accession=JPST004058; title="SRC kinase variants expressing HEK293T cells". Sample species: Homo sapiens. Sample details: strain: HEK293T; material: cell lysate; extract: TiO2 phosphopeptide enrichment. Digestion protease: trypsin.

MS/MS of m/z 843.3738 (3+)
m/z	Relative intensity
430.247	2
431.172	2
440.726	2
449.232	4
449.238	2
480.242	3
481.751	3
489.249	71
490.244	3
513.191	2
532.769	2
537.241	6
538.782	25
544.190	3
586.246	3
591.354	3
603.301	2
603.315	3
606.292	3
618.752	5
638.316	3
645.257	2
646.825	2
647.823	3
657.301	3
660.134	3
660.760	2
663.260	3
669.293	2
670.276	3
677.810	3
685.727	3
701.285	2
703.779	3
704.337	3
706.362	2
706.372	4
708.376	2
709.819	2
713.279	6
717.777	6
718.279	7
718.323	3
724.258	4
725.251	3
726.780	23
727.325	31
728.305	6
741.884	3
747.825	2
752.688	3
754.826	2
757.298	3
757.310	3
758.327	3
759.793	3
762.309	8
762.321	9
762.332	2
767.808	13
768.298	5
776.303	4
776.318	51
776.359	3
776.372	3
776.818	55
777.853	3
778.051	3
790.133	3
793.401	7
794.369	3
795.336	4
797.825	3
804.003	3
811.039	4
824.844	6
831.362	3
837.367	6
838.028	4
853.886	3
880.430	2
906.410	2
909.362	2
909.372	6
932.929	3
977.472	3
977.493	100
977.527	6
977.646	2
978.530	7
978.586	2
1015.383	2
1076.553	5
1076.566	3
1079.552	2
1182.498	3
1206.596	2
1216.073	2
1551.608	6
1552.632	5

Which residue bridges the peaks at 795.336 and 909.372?
The difference is 114.036, which corresponds to asparagine (N), residue mass 114.043.

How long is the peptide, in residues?
Length: 24 residues.

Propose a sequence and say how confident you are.
GKLS[+79.9663]AEENPDDSEVPSSSGINSTK
Match probability: 99%

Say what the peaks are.
y10	977.493
y10(2+)	489.249
b14(2+) isotope	776.818
b14(2+)	776.318
b14-98(2+)	727.325
y11(2+)	538.782
b13(2+)	726.780
b14-17(2+)	767.808
b13-17(2+)	718.279
y8	793.401
b15(2+)	824.844
b13-18(2+)	717.777
b8	909.372
b5	537.241
precursor-18(3+)	837.367
b14	1551.608
y11	1076.553
b11(2+)	618.752
y7	706.372
b7	795.336
y13-17(2+)	638.316
y10-18(2+)	480.242
int. PDDSE	544.190
y8-17	776.372
y14(2+)	704.337
b23-18(2+)	1182.498
y13(2+)	646.825
b18-98(2+)	906.410
y9	880.430
y9(2+)	440.726
y4	449.238
y12(2+)	603.301

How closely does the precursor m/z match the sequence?
The calculated m/z equals 843.3727; accordingly, the error equals +1.3 ppm.

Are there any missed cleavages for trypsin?
No cut occurred after K2, so the count is 1.